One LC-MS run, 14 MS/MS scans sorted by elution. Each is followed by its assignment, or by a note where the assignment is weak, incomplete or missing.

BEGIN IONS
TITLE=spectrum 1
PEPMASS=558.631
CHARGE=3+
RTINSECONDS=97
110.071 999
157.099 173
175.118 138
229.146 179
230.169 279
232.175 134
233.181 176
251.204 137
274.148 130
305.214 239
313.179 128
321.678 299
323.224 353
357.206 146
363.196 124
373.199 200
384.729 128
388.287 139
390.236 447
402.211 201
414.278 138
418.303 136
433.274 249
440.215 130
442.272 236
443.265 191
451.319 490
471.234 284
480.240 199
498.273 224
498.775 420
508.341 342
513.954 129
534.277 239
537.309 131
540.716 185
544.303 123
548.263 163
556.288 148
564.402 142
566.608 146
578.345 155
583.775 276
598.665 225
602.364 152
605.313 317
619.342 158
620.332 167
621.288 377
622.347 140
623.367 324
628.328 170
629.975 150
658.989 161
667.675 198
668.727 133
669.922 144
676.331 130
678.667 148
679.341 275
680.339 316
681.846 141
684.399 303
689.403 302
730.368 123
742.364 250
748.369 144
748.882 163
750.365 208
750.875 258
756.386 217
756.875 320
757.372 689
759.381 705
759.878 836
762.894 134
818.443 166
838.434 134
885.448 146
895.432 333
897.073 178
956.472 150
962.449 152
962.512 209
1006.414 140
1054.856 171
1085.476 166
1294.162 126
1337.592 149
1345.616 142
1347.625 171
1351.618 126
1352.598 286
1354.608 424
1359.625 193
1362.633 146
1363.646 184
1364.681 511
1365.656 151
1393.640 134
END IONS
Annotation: y1 (451.319), y4++ (390.236), y2 (508.341), y3 (623.367), b7++ (583.775), b3 (679.341), b1 (433.274), intact tag (305.214), y6++ (498.273)
Proposed peptide: [+304.2071]-QMDTN[+0.9840]RDGK[+304.2071] [likely]

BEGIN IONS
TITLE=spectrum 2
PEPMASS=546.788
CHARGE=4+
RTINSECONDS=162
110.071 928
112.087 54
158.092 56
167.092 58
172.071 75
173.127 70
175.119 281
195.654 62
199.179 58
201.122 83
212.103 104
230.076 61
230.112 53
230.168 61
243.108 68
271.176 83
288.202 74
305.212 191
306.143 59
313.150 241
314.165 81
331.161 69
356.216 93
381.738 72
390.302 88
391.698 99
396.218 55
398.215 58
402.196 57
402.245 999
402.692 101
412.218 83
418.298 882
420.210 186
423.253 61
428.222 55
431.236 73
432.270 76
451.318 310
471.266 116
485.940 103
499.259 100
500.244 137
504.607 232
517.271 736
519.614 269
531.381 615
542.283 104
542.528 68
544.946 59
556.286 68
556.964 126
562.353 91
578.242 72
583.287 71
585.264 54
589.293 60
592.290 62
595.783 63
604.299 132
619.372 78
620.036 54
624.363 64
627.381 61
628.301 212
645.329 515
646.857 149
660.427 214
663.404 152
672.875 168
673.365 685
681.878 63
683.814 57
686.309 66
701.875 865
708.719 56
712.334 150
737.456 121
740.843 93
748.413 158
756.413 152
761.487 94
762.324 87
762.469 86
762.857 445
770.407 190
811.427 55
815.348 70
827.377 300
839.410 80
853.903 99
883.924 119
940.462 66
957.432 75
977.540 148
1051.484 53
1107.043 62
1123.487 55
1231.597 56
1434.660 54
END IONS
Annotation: y3 (402.245), imm H (110.071), b1 (418.298), b10++ (701.875), y4 (517.271), b9++ (673.365), b2 (531.381), y5 (645.329), y13++ (762.857), y14++ (827.377), y1 (175.119), b3 (660.427), y5-NH3 (628.301), intact tag (305.212), b11++ (770.407), y7++ (420.210), y12++ (712.334), b6 (977.540), y4-NH3 (500.244), y10++ (604.299), y15++ (883.924), precursor-H2O++++ (542.283), y4-H2O (499.259), y6++ (391.698), a1 (390.302), y2-NH3 (271.176), y7 (839.410), y2 (288.202), precursor-NH3++++ (542.528), b14-NH3++ (940.462), y10-NH3++ (595.783), internal N[+0.9840]N (230.076), y1-NH3 (158.092), imm R-NH3 (112.087), y9 (1051.484)
Proposed peptide: [+304.2071]-LLETTDRPDGHQN[+0.9840]NLR [very likely]
Explained intensity: 63% | From protein: Importin subunit beta-1 (KPNB1, Q14974)

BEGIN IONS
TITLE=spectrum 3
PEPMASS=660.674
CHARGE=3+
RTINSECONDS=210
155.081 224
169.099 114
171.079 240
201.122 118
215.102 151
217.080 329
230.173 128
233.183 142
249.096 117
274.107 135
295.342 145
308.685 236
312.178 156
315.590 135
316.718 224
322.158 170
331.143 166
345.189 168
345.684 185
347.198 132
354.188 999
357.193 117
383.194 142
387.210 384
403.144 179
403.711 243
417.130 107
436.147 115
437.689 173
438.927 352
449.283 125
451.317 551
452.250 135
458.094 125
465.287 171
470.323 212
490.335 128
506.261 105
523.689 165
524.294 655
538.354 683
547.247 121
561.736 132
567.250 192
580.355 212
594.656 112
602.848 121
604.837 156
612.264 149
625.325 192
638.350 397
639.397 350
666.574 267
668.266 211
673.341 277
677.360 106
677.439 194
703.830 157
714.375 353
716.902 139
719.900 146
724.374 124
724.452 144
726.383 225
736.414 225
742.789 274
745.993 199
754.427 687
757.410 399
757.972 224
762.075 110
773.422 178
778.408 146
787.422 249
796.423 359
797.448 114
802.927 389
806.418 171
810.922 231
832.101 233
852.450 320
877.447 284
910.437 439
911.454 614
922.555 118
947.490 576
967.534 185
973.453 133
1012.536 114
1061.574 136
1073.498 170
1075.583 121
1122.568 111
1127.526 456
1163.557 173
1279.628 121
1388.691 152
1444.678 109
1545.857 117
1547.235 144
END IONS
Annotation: y4 (754.427), y2 (538.354), b6 (911.454), y1 (451.317), b8 (1127.526), b3 (638.350), b5 (796.423), y3 (639.397), y4-H2O (736.414), b5-H2O (778.408)
Proposed peptide: [+304.2071]-MTTSADTDVDTSK[+304.2071] [near certain]
Explained intensity: 20% | From protein: Beta-adducin (ADD2, P35612) | Specificity: one end was not made by the enzyme

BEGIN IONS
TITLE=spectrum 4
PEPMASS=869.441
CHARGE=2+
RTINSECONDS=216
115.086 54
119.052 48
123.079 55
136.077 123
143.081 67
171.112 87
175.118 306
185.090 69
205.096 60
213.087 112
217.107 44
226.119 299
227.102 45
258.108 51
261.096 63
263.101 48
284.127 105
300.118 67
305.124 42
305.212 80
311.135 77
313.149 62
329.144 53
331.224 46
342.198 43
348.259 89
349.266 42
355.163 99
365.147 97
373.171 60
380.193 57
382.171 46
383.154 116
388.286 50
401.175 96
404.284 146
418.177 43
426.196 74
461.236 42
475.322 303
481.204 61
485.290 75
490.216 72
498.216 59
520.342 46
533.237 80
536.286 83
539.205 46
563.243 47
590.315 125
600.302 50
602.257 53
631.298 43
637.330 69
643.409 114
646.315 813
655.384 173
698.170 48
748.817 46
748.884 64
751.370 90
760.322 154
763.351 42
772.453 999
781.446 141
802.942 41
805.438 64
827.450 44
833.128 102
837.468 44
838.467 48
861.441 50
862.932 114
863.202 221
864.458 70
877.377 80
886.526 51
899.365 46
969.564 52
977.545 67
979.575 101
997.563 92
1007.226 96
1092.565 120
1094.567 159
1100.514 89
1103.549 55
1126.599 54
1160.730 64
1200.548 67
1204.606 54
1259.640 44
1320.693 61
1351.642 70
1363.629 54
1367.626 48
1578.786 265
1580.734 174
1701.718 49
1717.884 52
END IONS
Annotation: y6 (646.315), y1 (175.118), b8 (1092.565), b5 (751.370), a1 (348.259), b2 (536.286), intact tag (305.212), b6 (864.458), b3 (637.330), b7 (977.545)
Proposed peptide: [+304.2071]-AC[+57.0215]TGGIIDPSTGER [near certain]
Explained intensity: 18% | From protein: Plectin (PLEC, Q15149) | Specificity: one end was not made by the enzyme

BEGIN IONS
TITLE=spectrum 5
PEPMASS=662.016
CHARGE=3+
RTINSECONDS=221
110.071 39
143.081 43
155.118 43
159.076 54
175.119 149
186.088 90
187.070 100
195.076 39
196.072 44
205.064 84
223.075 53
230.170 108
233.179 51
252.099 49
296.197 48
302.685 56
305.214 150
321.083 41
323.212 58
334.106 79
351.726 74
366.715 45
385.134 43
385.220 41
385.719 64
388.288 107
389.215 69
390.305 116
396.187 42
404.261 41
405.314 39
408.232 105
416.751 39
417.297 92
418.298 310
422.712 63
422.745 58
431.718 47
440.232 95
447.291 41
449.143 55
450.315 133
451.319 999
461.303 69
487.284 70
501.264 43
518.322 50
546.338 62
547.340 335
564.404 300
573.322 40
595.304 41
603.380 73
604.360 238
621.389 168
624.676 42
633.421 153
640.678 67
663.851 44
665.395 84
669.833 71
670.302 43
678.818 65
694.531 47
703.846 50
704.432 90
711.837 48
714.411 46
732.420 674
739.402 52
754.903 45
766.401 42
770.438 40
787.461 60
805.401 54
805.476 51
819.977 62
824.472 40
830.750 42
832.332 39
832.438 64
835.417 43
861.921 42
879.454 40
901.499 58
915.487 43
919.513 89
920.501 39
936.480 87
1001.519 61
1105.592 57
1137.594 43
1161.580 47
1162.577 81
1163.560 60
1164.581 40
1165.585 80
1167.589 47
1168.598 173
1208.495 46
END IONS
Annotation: y1 (451.319), b4 (732.420), b2 (547.340), b1 (418.298), y2 (564.404), b3 (604.360), y3 (633.421), intact tag (305.214), a1 (390.305), internal EG (187.070), internal GQ (186.088), y6 (919.513), b6 (936.480), internal M[+15.9949]G (205.064), internal M[+15.9949]GE (334.106), precursor-CH4SO+++ (640.678), b7-CH4SO (1001.519), y5-NH3 (787.461), y6-H2O (901.499), y8 (1105.592), internal EG-CO (159.076), b4-H2O (714.411), b5 (879.454)
Proposed peptide: [+304.2071]-LEGQM[+15.9949]GEDGNS[-18.0106]IK[+304.2071] [very likely]
Explained intensity: 48% | From protein: Neural cell adhesion molecule 1 (NCAM1, P13591)

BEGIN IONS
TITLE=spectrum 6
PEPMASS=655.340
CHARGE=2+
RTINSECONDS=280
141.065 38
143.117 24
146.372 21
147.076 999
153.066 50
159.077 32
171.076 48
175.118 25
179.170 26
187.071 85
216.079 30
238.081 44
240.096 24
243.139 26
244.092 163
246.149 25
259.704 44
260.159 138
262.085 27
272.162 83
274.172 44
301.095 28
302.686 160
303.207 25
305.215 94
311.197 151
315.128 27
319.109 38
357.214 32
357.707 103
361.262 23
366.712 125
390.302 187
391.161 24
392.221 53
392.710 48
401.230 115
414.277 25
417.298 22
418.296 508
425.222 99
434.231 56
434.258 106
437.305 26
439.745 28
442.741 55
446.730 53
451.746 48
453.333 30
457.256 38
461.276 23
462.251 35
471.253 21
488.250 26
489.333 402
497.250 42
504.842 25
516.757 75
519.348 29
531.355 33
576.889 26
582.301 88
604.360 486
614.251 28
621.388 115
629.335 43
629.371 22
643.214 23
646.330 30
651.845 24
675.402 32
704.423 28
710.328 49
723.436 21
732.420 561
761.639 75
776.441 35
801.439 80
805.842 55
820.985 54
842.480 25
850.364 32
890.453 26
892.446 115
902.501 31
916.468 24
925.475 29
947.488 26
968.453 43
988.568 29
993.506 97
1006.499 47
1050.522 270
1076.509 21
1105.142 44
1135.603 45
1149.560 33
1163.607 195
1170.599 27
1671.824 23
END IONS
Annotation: y1 (147.076), b4 (732.420), b1 (418.296), b3 (604.360), b2 (489.333), b7 (1050.522), b8 (1163.607), a1 (390.302), internal DQ (244.092), y2 (260.159), b5 (892.446), b6 (993.506), intact tag (305.215), internal AD (187.071), internal TGL (272.162), a8 (1135.603), internal TG-H2O (141.065), internal C[+57.0215]TG (319.109), internal TG (159.077), precursor-H2O++ (646.330), internal C[+57.0215]TG-H2O (301.095), a4 (704.423), internal C[+57.0215]T (262.085), internal ADQ (315.128)
Proposed peptide: [+304.2071]-LADQC[+57.0215]TGLQ [near certain]
Explained intensity: 58% | Specificity: one end was not made by the enzyme

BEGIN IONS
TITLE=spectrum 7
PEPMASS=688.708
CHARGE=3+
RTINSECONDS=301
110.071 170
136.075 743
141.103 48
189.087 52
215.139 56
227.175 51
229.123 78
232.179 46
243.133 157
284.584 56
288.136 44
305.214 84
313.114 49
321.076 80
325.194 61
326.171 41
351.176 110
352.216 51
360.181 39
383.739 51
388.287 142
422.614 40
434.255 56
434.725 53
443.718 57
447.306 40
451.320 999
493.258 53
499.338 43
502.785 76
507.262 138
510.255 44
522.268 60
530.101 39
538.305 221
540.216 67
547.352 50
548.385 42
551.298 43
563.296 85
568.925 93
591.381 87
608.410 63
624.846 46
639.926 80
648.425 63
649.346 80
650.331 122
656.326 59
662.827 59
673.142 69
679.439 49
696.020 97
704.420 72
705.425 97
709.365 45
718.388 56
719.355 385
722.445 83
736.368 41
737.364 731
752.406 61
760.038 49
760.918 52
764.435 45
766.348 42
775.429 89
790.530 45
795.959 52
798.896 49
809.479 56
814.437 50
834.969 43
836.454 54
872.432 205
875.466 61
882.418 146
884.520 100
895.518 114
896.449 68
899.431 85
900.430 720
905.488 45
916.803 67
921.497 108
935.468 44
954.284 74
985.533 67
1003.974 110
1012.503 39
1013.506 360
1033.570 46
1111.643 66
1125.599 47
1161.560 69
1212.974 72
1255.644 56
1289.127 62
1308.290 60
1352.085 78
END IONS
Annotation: y1 (451.320), imm Y (136.075), b4 (737.364), b5 (900.430), b4-H2O (719.355), b6 (1013.506), a5 (872.432), internal LE (243.133), b5-H2O (882.418), b3 (650.331), y5-NH3 (921.497), y3-NH3 (705.425), y2-NH3 (591.381), b2 (563.296), intact tag (305.214), y3 (722.445), y2 (608.410), b8 (1255.644), y4 (809.479), b1 (434.255), internal LE-CO (215.139), internal IL (227.175), b11-NH3++ (798.896), a4 (709.365)
Proposed peptide: [+304.2071]-EESSYILESNR[+0.9840]K[+304.2071] [very likely]
Explained intensity: 53% | From protein: Protein RUFY3 (RUFY3, Q7L099)

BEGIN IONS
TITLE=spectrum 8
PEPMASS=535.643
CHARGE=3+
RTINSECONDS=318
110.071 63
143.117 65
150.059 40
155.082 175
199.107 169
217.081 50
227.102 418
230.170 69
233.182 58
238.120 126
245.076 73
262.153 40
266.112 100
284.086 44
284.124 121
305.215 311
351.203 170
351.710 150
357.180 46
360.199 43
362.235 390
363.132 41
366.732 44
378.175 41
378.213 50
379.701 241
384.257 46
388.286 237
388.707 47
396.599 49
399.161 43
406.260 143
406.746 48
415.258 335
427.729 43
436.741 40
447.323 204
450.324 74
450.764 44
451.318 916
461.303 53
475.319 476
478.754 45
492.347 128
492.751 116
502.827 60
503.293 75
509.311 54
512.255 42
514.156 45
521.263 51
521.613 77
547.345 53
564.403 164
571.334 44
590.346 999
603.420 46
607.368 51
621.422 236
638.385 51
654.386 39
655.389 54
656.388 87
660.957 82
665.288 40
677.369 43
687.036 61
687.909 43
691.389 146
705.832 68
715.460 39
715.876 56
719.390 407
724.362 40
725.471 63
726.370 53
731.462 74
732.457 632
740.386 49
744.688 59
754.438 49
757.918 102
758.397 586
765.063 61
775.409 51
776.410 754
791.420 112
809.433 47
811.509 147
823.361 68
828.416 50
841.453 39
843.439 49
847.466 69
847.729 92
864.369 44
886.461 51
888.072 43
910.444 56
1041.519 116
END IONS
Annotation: b3 (590.346), y1 (451.318), b5 (776.410), y4 (732.457), b5-H2O (758.397), b2 (475.319), b4 (719.390), b1 (362.235), y5++ (415.258), intact tag (305.215), y3 (621.422), a2 (447.323), internal GP (155.082), y2 (564.403), a4 (691.389), internal EGP (284.124), b8 (1041.519), internal GPE[-18.0106] (266.112), internal DE (245.076), internal DE-CO (217.081), y5-NH3++ (406.746), y4++ (366.732)
Proposed peptide: [+304.2071]-GIDEGPE[-18.0106]GLK[+304.2071] [very likely]
Explained intensity: 56% | From protein: Glycerol-3-phosphate dehydrogenase 1-like protein (GPD1L, Q8N335)

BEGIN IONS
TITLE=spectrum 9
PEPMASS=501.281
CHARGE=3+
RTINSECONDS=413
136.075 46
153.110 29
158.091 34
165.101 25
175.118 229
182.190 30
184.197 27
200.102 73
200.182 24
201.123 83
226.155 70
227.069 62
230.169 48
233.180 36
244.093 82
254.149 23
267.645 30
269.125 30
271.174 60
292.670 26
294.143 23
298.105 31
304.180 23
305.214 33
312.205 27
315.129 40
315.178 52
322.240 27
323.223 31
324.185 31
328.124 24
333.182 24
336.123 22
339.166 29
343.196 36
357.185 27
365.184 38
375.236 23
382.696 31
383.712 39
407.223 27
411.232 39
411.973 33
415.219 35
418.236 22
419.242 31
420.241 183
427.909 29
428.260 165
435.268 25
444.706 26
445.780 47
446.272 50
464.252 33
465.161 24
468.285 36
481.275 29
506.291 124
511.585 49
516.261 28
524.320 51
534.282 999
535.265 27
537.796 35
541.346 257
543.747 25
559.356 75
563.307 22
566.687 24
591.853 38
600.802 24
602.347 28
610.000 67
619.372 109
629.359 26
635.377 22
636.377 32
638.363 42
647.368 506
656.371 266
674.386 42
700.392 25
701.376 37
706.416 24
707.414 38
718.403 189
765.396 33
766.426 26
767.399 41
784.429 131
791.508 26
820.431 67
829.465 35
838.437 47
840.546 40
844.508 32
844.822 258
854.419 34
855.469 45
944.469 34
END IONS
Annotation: no ion series assigned
Proposed peptide: unidentified

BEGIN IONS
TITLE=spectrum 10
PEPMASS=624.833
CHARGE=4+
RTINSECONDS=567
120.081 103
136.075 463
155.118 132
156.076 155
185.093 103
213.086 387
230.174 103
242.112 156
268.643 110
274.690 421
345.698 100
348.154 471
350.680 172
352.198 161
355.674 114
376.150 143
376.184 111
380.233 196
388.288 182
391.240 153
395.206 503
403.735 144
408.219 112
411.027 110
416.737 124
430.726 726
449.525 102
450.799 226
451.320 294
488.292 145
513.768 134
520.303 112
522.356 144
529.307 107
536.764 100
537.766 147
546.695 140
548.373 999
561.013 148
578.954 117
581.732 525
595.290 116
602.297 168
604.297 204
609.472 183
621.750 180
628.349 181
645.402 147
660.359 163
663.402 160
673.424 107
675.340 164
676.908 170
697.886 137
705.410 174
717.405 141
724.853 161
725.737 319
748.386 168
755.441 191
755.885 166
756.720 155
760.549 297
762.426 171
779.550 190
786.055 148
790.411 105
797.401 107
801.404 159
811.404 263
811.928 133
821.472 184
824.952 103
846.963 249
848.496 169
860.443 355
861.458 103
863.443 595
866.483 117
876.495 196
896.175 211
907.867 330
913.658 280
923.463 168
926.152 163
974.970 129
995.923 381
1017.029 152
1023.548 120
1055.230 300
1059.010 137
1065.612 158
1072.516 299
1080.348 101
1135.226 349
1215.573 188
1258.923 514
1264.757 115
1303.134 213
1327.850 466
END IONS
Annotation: y2 (548.373), imm Y (136.075), y2++ (274.690), b6 (860.443), b8 (1072.516), y1 (451.320), b4 (660.359), y3 (663.402), b2 (520.303)
Proposed peptide: [+304.2071]-NTGT[-18.0106]EAPDYLATVDVDPK[+304.2071] [long shot]; alternatively [+304.2071]-NTGTE[-18.0106]APDYLATVDVDPK[+304.2071] [long shot]
The fragments leave the site open.

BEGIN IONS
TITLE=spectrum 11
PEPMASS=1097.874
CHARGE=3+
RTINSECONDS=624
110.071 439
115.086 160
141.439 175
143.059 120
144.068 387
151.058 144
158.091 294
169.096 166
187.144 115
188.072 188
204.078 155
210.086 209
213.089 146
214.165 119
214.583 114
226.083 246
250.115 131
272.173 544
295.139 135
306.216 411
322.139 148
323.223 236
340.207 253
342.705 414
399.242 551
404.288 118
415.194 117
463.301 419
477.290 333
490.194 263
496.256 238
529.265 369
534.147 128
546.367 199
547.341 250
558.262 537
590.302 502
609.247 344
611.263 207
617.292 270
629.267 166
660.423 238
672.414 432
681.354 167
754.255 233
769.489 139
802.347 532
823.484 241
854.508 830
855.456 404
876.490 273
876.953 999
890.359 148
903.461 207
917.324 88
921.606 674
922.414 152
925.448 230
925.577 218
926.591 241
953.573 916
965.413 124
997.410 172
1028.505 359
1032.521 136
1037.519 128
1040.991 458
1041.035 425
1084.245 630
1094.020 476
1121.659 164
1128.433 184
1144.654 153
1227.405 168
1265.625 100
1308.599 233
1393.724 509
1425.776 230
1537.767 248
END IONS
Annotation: b6 (953.573), b5 (854.508), b4++ (399.242), y2 (272.173), y7-NH3 (802.347), y5 (590.302), imm H (110.071), b6++ (477.290), y1-NH3 (158.091), b2 (547.341), b3 (660.423), a6 (925.577), b8 (1121.659)
Proposed peptide: [+304.2071]-IEIHGVPADC[+57.0215]ARQETDYVLNN[+0.9840]GFNPR at M+1 [toss-up]

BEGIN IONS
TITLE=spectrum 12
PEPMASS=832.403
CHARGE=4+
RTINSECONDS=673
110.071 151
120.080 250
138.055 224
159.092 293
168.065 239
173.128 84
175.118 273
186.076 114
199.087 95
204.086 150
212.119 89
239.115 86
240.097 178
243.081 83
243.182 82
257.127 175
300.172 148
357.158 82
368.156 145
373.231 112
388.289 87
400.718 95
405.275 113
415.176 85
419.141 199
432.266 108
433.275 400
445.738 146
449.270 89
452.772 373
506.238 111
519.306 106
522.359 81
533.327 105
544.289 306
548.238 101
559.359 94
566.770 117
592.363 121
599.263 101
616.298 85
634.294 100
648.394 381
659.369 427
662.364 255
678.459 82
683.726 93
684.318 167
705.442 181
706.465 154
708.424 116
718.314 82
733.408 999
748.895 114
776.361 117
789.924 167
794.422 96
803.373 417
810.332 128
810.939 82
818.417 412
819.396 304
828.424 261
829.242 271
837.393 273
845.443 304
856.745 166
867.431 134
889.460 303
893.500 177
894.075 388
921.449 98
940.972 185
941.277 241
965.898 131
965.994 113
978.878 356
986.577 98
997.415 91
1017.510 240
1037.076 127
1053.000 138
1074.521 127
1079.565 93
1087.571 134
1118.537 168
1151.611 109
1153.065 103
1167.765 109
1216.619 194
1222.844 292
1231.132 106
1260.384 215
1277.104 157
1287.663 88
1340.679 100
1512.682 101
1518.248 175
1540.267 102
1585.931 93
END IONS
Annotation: b3 (659.369), y7 (818.417), b1 (433.275), b4 (845.443), y8 (889.460), imm W (159.092), y1 (175.118), b4-NH3 (828.424), imm F (120.080), y9 (1017.510), b7 (1216.619), b14-NH3++ (1053.000), b6 (1087.571), a1 (405.275), y4 (506.238), y13 (1512.682), y5 (634.294), y5-H2O (616.298)
Proposed peptide: [+304.2071]-QPEWLEEQQGRQ[+0.9840]FC[+57.0215]STQAALQAMER [long shot]; alternatively [+304.2071]-QPEWLEEQQ[+0.9840]GRQFC[+57.0215]STQAALQAMER [long shot]; alternatively [+304.2071]-QPEWLEEQ[+0.9840]QGRQFC[+57.0215]STQAALQAMER [long shot]; alternatively [+304.2071]-QPEWLEEQQGRQFC[+57.0215]STQAALQAMER at M+1 [long shot]
The 1 Da shift has two readings: isotope or deamidation.
From protein: Nuclear mitotic apparatus protein 1 (NUMA1, Q14980)

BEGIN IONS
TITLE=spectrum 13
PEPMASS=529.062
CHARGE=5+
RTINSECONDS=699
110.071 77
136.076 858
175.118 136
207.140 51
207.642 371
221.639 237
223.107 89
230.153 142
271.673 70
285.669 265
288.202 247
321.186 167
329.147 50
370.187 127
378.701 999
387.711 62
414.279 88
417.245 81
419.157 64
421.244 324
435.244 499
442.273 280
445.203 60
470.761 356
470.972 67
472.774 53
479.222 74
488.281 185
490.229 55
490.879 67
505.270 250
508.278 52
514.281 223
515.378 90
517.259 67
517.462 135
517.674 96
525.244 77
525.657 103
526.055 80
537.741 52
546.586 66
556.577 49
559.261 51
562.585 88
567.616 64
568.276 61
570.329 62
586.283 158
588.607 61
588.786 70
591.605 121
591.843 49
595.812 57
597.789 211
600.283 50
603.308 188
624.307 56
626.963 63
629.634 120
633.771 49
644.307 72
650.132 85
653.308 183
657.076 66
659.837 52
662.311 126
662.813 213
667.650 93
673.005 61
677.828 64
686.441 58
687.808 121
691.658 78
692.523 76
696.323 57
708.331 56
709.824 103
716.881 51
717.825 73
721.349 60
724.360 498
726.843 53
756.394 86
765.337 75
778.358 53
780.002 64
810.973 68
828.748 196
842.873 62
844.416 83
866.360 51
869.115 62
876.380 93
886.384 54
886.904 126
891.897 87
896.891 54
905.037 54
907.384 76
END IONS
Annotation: b4++ (378.701), imm Y (136.076), b5++ (435.244), b10++ (724.360), b6++ (470.761), b1 (442.273), b2++ (285.669), b7-H2O++ (505.270), y2 (288.202), b1++ (221.639), b7++ (514.281), y10++ (597.789), y4 (488.281), y11-H2O++ (653.308), b3++ (321.186), y1 (175.118), b4-NH3++ (370.187), y11++ (662.311), y15++ (886.904), precursor-NH3^5 (525.657), a1 (414.279), b4 (756.394), y3 (417.245), imm H (110.071), y12-NH3++ (717.825), y10-H2O++ (588.786), y14-NH3++ (842.873), b2 (570.329), b8++ (595.812), b9++ (659.837), internal QEA (329.147)
Proposed peptide: [+304.2071]-HQADIASYQEAIQQLDAELR + a calcium ion in place of two protons (+37.947 Da) (site open) [very likely]
From protein: Neurofilament heavy polypeptide (NEFH, P12036)

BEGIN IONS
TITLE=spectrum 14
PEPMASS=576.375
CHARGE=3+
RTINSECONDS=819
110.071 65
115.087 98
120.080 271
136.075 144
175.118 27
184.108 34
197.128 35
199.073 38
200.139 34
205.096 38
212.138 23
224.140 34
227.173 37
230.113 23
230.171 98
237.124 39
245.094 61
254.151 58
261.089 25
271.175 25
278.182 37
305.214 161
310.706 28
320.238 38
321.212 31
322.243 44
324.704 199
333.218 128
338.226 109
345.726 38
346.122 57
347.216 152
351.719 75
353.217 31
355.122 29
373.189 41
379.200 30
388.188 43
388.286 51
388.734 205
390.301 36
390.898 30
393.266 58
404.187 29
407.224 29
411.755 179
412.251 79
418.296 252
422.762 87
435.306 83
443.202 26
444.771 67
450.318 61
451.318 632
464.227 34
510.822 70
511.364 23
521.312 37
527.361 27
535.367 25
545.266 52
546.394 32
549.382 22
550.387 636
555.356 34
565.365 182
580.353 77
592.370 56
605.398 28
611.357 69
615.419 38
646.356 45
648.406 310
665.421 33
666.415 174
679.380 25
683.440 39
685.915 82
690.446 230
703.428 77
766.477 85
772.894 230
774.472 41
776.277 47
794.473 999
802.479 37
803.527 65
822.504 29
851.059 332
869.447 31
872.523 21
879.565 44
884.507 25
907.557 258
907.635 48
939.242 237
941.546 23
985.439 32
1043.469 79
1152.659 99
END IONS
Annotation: b4 (794.473), y2 (550.387), y1 (451.318), b3-H2O (648.406), imm F (120.080), b5 (907.557), b1 (418.296), b2 (565.365), b3 (666.415), intact tag (305.214), a4 (766.477), b7-NH3++ (580.353), a5 (879.565), a1 (390.301)
Proposed peptide: [+304.2071]-LFTQILRVK[+304.2071] at M+1 [very likely]
Explained intensity: 43% | From protein: Ras-related protein R-Ras (RRAS, P10301)

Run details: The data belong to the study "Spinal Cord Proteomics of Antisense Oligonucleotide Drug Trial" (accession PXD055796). The sample derives from Homo sapiens. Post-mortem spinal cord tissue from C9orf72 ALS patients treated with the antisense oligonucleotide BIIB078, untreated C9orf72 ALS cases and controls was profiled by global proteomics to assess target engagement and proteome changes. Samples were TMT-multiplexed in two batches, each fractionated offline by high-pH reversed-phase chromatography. Sample details: run type: fraction series; material: spinal cord tissue; extract: high-pH reversed-phase peptide fraction; fraction: 57. Enzyme: trypsin. The instrument was Orbitrap Astral, and the fragmentation method was HCD.